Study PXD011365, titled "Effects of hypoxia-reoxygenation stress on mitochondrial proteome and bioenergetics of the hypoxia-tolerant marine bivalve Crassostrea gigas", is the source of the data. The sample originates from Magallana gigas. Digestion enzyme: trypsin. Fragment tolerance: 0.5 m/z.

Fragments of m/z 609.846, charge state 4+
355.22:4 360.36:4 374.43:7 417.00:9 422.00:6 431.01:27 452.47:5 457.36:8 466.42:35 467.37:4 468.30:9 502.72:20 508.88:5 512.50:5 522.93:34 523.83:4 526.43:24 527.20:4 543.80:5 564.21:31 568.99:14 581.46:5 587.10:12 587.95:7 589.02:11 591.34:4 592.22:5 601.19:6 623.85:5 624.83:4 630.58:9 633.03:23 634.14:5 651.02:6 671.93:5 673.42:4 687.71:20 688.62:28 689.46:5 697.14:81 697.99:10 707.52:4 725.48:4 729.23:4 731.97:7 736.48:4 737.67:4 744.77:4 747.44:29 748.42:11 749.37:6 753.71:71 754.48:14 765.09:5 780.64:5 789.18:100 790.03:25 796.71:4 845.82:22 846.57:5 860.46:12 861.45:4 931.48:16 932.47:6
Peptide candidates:
* SGPHPASLLALQQITDLLLPHSK, 99%
Mods: none
Molecular formula: C110H182N30O32
Explained intensity: 67%
Measured neutral mass: 2435.355 Da
Assignments:
355.22 4 ?
360.36 4 ?
374.43 7 ?
417.00 9 ?
422.00 6 ?
431.01 27 b9 2+
452.47 5 ?
457.36 8 ?
466.42 35 b10 2+
467.37 4 ?
468.30 9 y4
502.72 20 y13 3+
508.88 5 ?
512.50 5 ?
522.93 34 b11 2+
523.83 4 ?
526.43 24 y14 3+
527.20 4 ?
543.80 5 ?
564.21 31 y15 3+
568.99 14 y10 2+
581.46 5 y5
587.10 12 b12 2+
587.95 7 ?
589.02 11 ?
591.34 4 ?
592.22 5 ?
601.19 6 ?
623.85 5 ?
624.83 4 ?
630.58 9 ?
633.03 23 y11 2+
634.14 5 ?
651.02 6 ?
671.93 5 ?
673.42 4 ?
687.71 20 ?
688.62 28 ?
689.46 5 ?
697.14 81 y12 2+
697.99 10 ?
707.52 4 b14 2+
725.48 4 ?
729.23 4 ?
731.97 7 ?
736.48 4 ?
737.67 4 ?
744.77 4 ?
747.44 29 b8
748.42 11 b8 isotope
749.37 6 ?
753.71 71 y13 2+
754.48 14 ?
765.09 5 ?
780.64 5 ?
789.18 100 y14 2+
790.03 25 ?
796.71 4 ?
845.82 22 y15 2+
846.57 5 ?
860.46 12 b9
861.45 4 b9 isotope
931.48 16 b10
932.47 6 b10 isotope